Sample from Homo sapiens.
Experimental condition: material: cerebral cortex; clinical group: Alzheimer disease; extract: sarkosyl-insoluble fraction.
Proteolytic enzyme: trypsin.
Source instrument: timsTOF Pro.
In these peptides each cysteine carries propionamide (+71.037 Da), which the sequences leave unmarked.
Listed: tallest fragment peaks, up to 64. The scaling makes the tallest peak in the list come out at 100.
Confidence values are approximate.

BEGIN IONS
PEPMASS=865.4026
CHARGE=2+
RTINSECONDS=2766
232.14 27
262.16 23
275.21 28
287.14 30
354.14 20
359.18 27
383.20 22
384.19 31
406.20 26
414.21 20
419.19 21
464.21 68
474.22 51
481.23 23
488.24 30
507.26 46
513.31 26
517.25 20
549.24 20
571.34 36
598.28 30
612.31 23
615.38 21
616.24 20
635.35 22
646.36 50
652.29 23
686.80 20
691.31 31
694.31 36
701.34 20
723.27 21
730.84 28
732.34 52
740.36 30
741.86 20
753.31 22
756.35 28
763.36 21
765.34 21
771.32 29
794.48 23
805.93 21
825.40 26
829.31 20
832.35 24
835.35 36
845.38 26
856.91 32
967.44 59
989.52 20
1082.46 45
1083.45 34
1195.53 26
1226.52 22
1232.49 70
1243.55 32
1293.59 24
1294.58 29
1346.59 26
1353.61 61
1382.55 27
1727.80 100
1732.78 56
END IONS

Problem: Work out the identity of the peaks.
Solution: 232.14 [y2]; 287.14 [int. QSA]; 359.18 [b3-H2O]; 464.21 [b4]; 517.25 [b5-H2O]; 598.28 [y10 2+]; 646.36 [y6]; 732.34 [y13-H2O 2+]; 763.36 [b7]; 967.44 [y8]; 1082.46 [y9]; 1195.53 [y10]; 1353.61 [y12]; 1382.55 [b12-NH3]

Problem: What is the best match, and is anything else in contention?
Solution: FTQSALDCM[+15.9949]SVEVGR
P(correct): 99%

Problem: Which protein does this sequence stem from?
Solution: Dynactin subunit 1 (DCTN1, Q14203), residues 752 to 766.

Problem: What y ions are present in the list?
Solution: y2, y6, y8, y9, y10 and y12.

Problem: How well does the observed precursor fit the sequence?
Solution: By calculation the m/z is 865.3978, which means an error of +5.5 ppm.